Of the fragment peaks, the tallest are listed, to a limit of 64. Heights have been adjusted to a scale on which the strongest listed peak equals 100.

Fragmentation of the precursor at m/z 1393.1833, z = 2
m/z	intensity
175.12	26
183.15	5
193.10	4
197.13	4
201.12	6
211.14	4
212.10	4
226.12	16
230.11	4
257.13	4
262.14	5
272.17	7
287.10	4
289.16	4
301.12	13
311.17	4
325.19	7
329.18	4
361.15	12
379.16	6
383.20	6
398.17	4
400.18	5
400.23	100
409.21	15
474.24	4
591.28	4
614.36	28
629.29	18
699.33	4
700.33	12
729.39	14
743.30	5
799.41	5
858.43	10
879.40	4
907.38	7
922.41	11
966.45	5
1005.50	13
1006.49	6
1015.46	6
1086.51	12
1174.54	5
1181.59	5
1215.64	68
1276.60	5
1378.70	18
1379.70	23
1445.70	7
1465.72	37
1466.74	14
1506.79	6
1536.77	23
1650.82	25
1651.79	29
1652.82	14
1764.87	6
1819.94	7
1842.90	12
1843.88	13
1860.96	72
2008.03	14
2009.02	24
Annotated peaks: none
Putative peptide: none found

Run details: Protease: trypsin. The mass spectrometer used for acquisition was Q Exactive.